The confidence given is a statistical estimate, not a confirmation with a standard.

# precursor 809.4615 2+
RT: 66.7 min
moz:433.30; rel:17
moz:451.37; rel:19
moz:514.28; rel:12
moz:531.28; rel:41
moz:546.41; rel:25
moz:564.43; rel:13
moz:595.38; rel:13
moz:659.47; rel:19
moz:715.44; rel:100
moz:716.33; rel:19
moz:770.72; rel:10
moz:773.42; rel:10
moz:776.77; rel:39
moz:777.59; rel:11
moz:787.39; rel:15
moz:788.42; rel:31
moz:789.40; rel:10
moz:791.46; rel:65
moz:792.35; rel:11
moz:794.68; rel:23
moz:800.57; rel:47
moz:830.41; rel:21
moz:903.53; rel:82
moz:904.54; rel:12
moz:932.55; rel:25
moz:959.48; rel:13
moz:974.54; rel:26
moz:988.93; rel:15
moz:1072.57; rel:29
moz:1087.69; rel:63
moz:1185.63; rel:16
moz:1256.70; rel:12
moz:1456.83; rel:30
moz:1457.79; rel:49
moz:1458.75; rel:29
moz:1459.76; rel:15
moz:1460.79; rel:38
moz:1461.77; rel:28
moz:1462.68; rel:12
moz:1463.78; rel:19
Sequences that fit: {"[+304.2071]-GAILEDAIPSTAR": "99%"}
Modifications: a TMTpro tag on the N-terminus | Share of listed intensity explained: 55% | Bonds covered: 8 of 12 | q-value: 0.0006 | Source protein: Signal-induced proliferation-associated 1-like protein 2 (SIPA1L2, Q9P2F8) | Taxon: Homo sapiens | Stretches of unproven order: P9-R13
Peak labels:
b2 433.30
y5-NH3 514.28
y5 531.28
b3 546.41
b4 659.47
y7 715.44
y7 isotope 716.33
b5 788.42
b5 isotope 789.40
prec-H2O++ 800.57
y8 830.41
b6 903.53
b6 isotope 904.54
y9 959.48
b7 974.54
y10 1072.57
b8 1087.69
y11 1185.63
y12 1256.70

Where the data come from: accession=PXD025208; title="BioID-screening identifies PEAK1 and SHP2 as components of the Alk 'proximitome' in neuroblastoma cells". Sample species: Homo sapiens. Recorded for this sample: strain: neuroblastoma cell line expressing inducible ALK-BirA*; material: cells; extract: streptavidin pull-down of biotinylated proteins. Enzyme used for proteolysis: trypsin. Precursors were fragmented using CID; instrument: Orbitrap Fusion Lumos. MS2 resolution: low (0.5 m/z tolerance).